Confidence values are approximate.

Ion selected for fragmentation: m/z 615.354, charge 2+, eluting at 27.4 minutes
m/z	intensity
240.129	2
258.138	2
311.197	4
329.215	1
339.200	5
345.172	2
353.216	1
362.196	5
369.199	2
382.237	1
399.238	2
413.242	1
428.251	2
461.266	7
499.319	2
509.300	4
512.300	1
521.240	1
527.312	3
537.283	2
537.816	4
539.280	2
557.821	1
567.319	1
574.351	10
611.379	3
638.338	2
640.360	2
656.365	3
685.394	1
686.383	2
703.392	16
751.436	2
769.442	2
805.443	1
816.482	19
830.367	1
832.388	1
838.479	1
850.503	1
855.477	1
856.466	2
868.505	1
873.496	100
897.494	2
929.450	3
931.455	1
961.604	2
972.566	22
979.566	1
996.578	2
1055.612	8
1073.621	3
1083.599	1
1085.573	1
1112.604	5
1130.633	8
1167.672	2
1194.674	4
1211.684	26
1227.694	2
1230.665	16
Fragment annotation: 240.129 [b3-H2O], 258.138 [b3], 339.200 [b4-H2O], 345.172 [y3-NH3], 362.196 [y3], 428.251 [y8-H2O²⁺], 461.266 [y4], 499.319 [a6], 509.300 [b6-H2O], 527.312 [b6], 574.351 [y5], 638.338 [b7-H2O], 656.365 [b7], 685.394 [y6-H2O], 703.392 [y6], 751.436 [b8-H2O], 769.442 [b8], 816.482 [y7], 850.503 [b9-H2O], 855.477 [y8-H2O], 856.466 [y8-NH3], 868.505 [b9], 873.496 [y8], 972.566 [y9], 996.578 [b10], 1055.612 [y10-H2O], 1073.621 [y10], 1083.599 [b11], 1112.604 [y11-H2O], 1130.633 [y11]
Call: VGTVGLELVQSK - very high, 99%
Modified residues: none
Monoisotopic mass: 1228.7027 Da
Bond coverage: 11 of 11
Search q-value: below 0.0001
Source protein: Vacuolar protein sorting-associated protein (PDIGIT_LOCUS3501, A0A9W4U7I2)
Residues: 1439-1450
Organism: Periconia digitata

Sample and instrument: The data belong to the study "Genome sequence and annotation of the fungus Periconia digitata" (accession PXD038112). The sample was sourced from Periconia digitata. Digestion protease: trypsin. MS/MS acquired on timsTOF Pro.